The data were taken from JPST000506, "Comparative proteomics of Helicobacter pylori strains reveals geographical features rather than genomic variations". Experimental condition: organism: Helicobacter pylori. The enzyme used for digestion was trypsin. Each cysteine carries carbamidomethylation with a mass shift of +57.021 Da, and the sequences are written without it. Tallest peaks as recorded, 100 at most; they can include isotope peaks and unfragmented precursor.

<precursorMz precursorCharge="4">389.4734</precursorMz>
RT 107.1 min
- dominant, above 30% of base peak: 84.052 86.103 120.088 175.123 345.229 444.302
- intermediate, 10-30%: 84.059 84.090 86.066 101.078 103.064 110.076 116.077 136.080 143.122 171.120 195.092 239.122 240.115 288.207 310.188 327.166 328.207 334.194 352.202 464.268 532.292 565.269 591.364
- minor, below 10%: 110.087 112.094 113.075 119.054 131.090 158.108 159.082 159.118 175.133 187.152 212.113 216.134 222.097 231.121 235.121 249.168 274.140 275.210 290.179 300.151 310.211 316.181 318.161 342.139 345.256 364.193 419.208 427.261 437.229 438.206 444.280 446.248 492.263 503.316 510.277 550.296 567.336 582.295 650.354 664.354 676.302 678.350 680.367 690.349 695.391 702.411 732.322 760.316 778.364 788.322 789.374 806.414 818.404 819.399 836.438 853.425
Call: GTLTHPTQQFVGLR - fairly confident
Modified residues: none
Elemental formula: C69H111N21O20
Monoisotopic mass: 1553.8314 Da
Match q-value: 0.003
Fragment annotation:
| m/z | ion |
|---|---|
| 175.123 | y1+ +R |
| 288.207 | y2+ +L |
| 345.229 | y3+ +G |
| 444.302 | y4+ +V |
| 591.364 | y5+ +F |
| 510.277 | b5+ |
| 836.438 | b8+ +PTQ |
| 328.207 | y3-NH3+ |
| 702.411 | y6-NH3+ |
| 492.263 | b5-H2O+ |